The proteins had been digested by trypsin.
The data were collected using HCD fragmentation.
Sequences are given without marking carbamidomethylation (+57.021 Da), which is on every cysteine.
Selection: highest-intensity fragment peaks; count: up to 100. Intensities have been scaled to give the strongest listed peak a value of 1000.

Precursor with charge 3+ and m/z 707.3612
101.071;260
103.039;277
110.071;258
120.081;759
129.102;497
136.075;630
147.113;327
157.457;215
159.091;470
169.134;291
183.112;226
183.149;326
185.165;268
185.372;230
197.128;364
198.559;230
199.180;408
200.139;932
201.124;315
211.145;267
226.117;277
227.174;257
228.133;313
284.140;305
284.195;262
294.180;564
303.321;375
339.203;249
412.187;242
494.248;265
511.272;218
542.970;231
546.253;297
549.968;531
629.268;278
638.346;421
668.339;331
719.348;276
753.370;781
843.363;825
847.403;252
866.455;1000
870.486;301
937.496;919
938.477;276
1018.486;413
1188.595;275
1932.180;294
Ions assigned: 147.11 [y1+ +K]; 294.18 [y2+ +F]; 197.13 [y3++ +V]; 638.35 [y6+ +STG]; 753.37 [y7+ +D]; 866.46 [y8+ +I]; 937.50 [y9+ +A]; 228.13 [b2+ +NL]; 511.27 [b4+ +PW]; 129.10 [y1-H2O+]; 938.48 [y18-NH3++]; 494.25 [b4-NH3+]; 200.14 [a2+]; 183.15 [int(LP-CO)]; 211.15 [int(LP)]; 284.14 [int(PW)]; 629.27 [int(PWGSSN)]; 120.08 [immonium F]; 159.09 [immonium W]
Match: NLPWGSSNVDIAIDSTGVFK
Est. probability: 90%
Alternatives: none found
PTMs: none | Molecular formula: C95H146N24O31 | Monoisotopic mass: 2119.0586 Da | Precursor error: +1.5 ppm | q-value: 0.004 | Neutral mass: 2119.062 Da | Peptide ends: one end was not made by the enzyme | Order not fixed by the main ion series: N1-L2, P3-W4, G5-I11, S15-G17